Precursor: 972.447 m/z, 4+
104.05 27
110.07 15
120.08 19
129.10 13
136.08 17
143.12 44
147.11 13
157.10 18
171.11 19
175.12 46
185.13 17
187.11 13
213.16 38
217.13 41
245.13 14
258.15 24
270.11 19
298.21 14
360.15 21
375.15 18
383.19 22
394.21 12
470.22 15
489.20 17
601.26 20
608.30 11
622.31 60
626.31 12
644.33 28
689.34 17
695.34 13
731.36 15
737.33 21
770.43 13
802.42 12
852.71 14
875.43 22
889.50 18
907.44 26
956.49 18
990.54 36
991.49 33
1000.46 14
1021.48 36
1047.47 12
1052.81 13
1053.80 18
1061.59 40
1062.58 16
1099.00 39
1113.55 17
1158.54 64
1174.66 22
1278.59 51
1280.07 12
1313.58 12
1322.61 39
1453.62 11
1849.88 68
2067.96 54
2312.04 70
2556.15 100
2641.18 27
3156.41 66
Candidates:
  GLSTADVSPNGIMSPFDESMTSLNLYHNGIDFYHR with an M+1 precursor (prob. 80%)
  GLSTADVSPNGIMSPFDESMTSLNLYHDGIDFYHR (prob. 10%)
Different peptides fit this precursor.
Observed mass: 3885.759 Da (M+1 peak)
Peaks accounted for (top candidate): 104.05 is Imm-M, 110.07 is Imm-H, 120.08 is Imm-F, 136.08 is Imm-Y, 143.12 is a2, 171.11 is b2, 175.12 is y1, 187.11 is int(VS), 245.13 is int(IM), 258.15 is b3, 360.15 is int(PFD), 375.15 is int(STAD), 489.20 is int(PFDE), 622.31 is y4, 626.31 is b7-H2O, 644.33 is b7, 731.36 is b8, 737.33 is y5, 852.71 is y21+++, 907.44 is y7, 1021.48 is y8, 1099.00 is y18++, 1158.54 is y9, 1278.59 is y21++, 1313.58 is b14-NH3, 1849.88 is y15, 2067.96 is y17, 2312.04 is y19, 2556.15 is y21

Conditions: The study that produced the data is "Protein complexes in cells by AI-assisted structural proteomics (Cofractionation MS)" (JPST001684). The sample was prepared from Bacillus subtilis subsp. subtilis str. 168. Sample conditions: strain: 168. The sample was digested using trypsin. Measurements were performed with Q Exactive as the instrument.